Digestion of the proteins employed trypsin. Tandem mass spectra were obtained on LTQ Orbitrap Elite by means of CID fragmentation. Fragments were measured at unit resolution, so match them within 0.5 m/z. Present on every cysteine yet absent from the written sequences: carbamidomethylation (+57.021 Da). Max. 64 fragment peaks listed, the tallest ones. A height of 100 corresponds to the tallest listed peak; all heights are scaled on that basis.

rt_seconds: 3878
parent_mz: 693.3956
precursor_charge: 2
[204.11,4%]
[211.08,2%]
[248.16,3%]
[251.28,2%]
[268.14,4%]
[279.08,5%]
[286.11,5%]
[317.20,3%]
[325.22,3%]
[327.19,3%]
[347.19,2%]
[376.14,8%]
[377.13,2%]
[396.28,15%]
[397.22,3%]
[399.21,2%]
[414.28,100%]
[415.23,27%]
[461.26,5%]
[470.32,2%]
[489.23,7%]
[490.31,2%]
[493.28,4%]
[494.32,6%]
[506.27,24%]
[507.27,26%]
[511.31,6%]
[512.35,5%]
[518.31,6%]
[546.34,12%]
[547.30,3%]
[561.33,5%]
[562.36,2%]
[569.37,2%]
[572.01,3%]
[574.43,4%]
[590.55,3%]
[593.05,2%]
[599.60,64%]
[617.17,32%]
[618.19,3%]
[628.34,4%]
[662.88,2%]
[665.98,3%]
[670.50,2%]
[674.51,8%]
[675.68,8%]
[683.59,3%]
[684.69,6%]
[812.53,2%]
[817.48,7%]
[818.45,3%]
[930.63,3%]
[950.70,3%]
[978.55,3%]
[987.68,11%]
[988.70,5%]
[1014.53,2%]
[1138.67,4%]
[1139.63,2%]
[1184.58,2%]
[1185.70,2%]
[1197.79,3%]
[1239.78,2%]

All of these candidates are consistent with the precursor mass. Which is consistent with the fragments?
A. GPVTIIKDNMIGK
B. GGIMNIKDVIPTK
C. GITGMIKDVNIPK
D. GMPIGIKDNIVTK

D fits best. b and y ions matched to peaks: 4 for A, 5 for B, 2 for C and 15 for D.

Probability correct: 99%
Assigned peaks: y2 248.16 | b3-H2O 268.14 | b3 286.11 | y3 347.19 | b4 399.21 | y9(2+) 494.32 | b6 569.37 | y5 574.43 | y11(2+) 599.60 | b8 812.53 | y7 817.48 | y7 13C 818.45 | y8 930.63 | y9 987.68 | y9 13C 988.70 | b11 1138.67 | b11 13C 1139.63 | y11 1197.79 | b12 1239.78